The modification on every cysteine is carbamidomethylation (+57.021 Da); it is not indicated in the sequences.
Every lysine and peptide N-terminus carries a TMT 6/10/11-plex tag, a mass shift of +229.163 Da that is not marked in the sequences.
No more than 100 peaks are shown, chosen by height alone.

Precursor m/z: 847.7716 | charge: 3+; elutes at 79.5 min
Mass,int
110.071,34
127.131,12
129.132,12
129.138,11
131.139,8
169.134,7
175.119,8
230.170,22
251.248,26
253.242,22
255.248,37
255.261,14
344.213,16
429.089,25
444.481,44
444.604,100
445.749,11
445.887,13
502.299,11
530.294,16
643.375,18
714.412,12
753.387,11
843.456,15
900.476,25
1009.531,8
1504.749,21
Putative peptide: NWLAEGHPVTSDCSKPER
P(correct): 90%
Lower-ranked matches: nothing close
PTMs: only the fixed ones
Calculated monoisotopic mass: 2540.2848 Da
Precursor mass error: +3.2 ppm
Intensity explained: 43%
Backbone bonds with an ion: 8 of 17
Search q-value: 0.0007
Precursor neutral mass: 2540.293 Da
Order not shown by the fragments: P8-E17
Interpreted peaks:
imm H: 110.071
reporter: 127.131
reporter: 129.132
reporter: 129.138
reporter: 131.139
y1: 175.119
intact tag: 230.170
b1: 344.213
a2: 502.299
b2: 530.294
b3: 643.375
b4: 714.412
b5: 843.456
b6: 900.476
y11: 1504.749

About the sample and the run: Sample: Cyprinodon variegatus. The sample: run type: fraction series; material: liver; sex: male; TMT mix: 5 ethinyl estradiol 100 ng/L pools and 5 solvent control (DMSO) pools; time: 7 days exposure. Digest: trypsin. Recorded on LTQ Orbitrap Elite.